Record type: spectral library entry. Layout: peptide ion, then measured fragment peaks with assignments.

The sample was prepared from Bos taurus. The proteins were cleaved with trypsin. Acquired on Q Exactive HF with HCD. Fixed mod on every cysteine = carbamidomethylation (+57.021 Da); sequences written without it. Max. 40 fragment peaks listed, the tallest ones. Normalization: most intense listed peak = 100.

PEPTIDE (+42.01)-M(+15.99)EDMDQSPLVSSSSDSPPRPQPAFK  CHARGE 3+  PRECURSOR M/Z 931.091
- 1587.7642 (Intensität 25.4) = y15+
- 1374.6488 (Intensität 11.4)
- 1373.6239 (Intensität 11.4)
- 1301.5961 (Intensität 20.7) = y24++
- 1267.6709 (Intensität 10.5)
- 1180.5378 (Intensität 11.6)
- 1180.0746 (Intensität 27.3) = y22++ isotope
- 1179.5691 (Intensität 11.8) = y22++
- 1124.6085 (Intensität 21.7) = y10+
- 1114.0583 (Intensität 36.2) = y21++
- 1057.0438 (Intensität 31.6) = y20++ isotope
- 1056.5378 (Intensität 21.2) = y20++
- 1048.5455 (Intensität 12.1)
- 1048.0236 (Intensität 17.9) = y20-NH3++
- 1037.5878 (Intensität 13.7) = y9+
- 992.5118 (Intensität 64.5) = y19++
- 987.5032 (Intensität 37.1)
- 948.9955 (Intensität 95.3) = y18++
- 922.4069 (Intensität 14.0)
- 895.2663 (Intensität 12.2) = b7+
- 887.3687 (Intensität 10.6)
- 874.3843 (Intensität 10.0)
- 843.9267 (Intensität 18.8) = y16++
- 801.4197 (Intensität 25.4)
- 794.3943 (Intensität 40.4) = y15++
- 750.8727 (Intensität 20.9) = y14++
- 730.3807 (Intensität 14.1)
- 565.1603 (Intensität 9.7) = b4+
- 560.2786 (Intensität 23.8)
- 491.1417 (Intensität 20.8) = EDMD internal
- 470.2242 (Intensität 9.8)
- 462.2693 (Intensität 15.3) = y4+
- 434.1204 (Intensität 45.2) = b3+
- 304.0100 (Intensität 15.8)
- 303.9705 (Intensität 20.2)
- 303.1754 (Intensität 14.0)
- 216.2175 (Intensität 56.8)
- 216.1907 (Intensität 46.5)
- 211.1433 (Intensität 9.9) = PL internal
- 190.0527 (Intensität 100.0) = b1+
Certainty: almost certain, 99%

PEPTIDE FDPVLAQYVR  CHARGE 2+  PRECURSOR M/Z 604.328
- 945.5468 (Intensität 29.1) = y8+
- 931.5135 (Intensität 18.2)
- 907.4356 (Intensität 9.9)
- 895.4272 (Intensität 9.5)
- 852.4290 (Intensität 9.6)
- 848.4898 (Intensität 19.2)
- 818.4173 (Intensität 16.9)
- 796.3497 (Intensität 9.2)
- 779.4780 (Intensität 16.9)
- 749.4301 (Intensität 100.0) = y6+
- 735.3740 (Intensität 15.6)
- 735.0389 (Intensität 22.6)
- 734.7125 (Intensität 10.6)
- 697.0093 (Intensität 14.1)
- 691.5474 (Intensität 11.3)
- 636.3461 (Intensität 43.9) = y5+
- 565.3099 (Intensität 12.0) = y4+
- 473.2776 (Intensität 52.5) = y8++
- 390.2408 (Intensität 16.0)
- 330.1677 (Intensität 10.4)
- 312.1556 (Intensität 9.3) = DPV internal
- 310.2145 (Intensität 10.8) = PVL internal
- 304.0093 (Intensität 10.6)
- 303.9693 (Intensität 17.3)
- 277.1555 (Intensität 12.7)
- 263.1028 (Intensität 11.2) = b2+
- 249.1593 (Intensität 22.2)
- 235.1075 (Intensität 12.5) = a2+
- 231.1162 (Intensität 10.3)
- 221.1279 (Intensität 19.4)
- 201.1235 (Intensität 18.5)
- 199.1800 (Intensität 9.4)
- 197.1281 (Intensität 41.0)
- 187.1080 (Intensität 11.0)
- 185.1640 (Intensität 13.7)
- 175.1189 (Intensität 17.0) = y1+
- 173.1284 (Intensität 17.3)
- 169.1333 (Intensität 60.0)
- 159.0919 (Intensität 14.9)
- 147.1127 (Intensität 16.6)
Certainty: almost certain, 99%

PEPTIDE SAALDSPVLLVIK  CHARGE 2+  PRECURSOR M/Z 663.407
- 1167.7268 (Intensität 18.1) = y11+
- 1117.6582 (Intensität 16.4)
- 1108.5887 (Intensität 23.3)
- 1107.5840 (Intensität 15.6)
- 1096.6918 (Intensität 27.7) = y10+
- 983.6156 (Intensität 87.1) = y9+
- 868.5828 (Intensität 38.0) = y8+
- 857.4849 (Intensität 20.3)
- 856.4945 (Intensität 13.9)
- 820.4075 (Intensität 12.2)
- 781.5550 (Intensität 35.2) = y7+
- 761.3873 (Intensität 20.0)
- 760.4016 (Intensität 17.8)
- 647.3148 (Intensität 12.7)
- 640.4145 (Intensität 65.1)
- 625.3489 (Intensität 14.6)
- 554.8015 (Intensität 16.1)
- 554.2988 (Intensität 15.8)
- 532.2842 (Intensität 14.2)
- 444.2921 (Intensität 25.8)
- 359.2645 (Intensität 12.2) = y3+
- 320.7093 (Intensität 31.6)
- 304.0033 (Intensität 33.3)
- 300.1552 (Intensität 12.9) = ALD internal
- 260.1976 (Intensität 14.7) = y2+
- 251.1496 (Intensität 17.2)
- 235.1175 (Intensität 17.8)
- 230.1134 (Intensität 100.0) = b3+
- 209.1033 (Intensität 22.6)
- 201.1233 (Intensität 13.8)
- 197.1284 (Intensität 17.5) = PV internal
- 185.1283 (Intensität 19.7) = AL internal
- 185.0924 (Intensität 15.0) = SP internal
- 175.1188 (Intensität 21.1)
- 173.1283 (Intensität 14.5)
- 171.1118 (Intensität 15.1)
- 169.1334 (Intensität 15.4) = PV-CO internal
- 159.0767 (Intensität 50.4) = b2+
- 157.1336 (Intensität 24.6) = AL-CO internal
- 147.1124 (Intensität 24.8) = y1+
Certainty: almost certain, 99%

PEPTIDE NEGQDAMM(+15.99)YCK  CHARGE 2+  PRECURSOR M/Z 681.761
- 1119.4291 (Intensität 99.1) = y9+
- 1056.4136 (Intensität 26.3)
- 1055.4366 (Intensität 56.2) = y9-CH4SO+
- 1021.4828 (Intensität 22.0)
- 934.3434 (Intensität 59.2) = y7+
- 892.4288 (Intensität 40.8)
- 870.3440 (Intensität 28.3)
- 819.3182 (Intensität 42.9) = y6+
- 764.3696 (Intensität 24.8)
- 748.2838 (Intensität 44.9) = y5+
- 684.2835 (Intensität 22.8) = y5-CH4SO+
- 677.3337 (Intensität 22.9)
- 663.3218 (Intensität 21.9)
- 625.2390 (Intensität 14.0)
- 617.2426 (Intensität 29.5) = y4+
- 566.2630 (Intensität 38.5)
- 470.2078 (Intensität 38.0) = y3+
- 437.2563 (Intensität 20.8)
- 412.1494 (Intensität 17.6) = b4-NH3+
- 325.1144 (Intensität 19.3)
- 318.1393 (Intensität 15.5)
- 307.1457 (Intensität 41.0) = y2+
- 303.9963 (Intensität 36.1)
- 301.1162 (Intensität 30.7) = b3+
- 301.0332 (Intensität 16.1)
- 297.7340 (Intensität 13.8)
- 244.0937 (Intensität 100.0) = b2+
- 226.0826 (Intensität 52.3) = b2-H2O+
- 216.9590 (Intensität 48.9)
- 216.9323 (Intensität 95.0)
- 216.0970 (Intensität 81.7) = a2+
- 215.1386 (Intensität 15.4)
- 199.0714 (Intensität 33.9)
- 187.1441 (Intensität 19.7)
- 181.0605 (Intensität 15.7)
- 175.1182 (Intensität 30.1)
- 171.0785 (Intensität 12.0)
- 147.1133 (Intensität 28.1) = y1+
Certainty: highly likely, 95%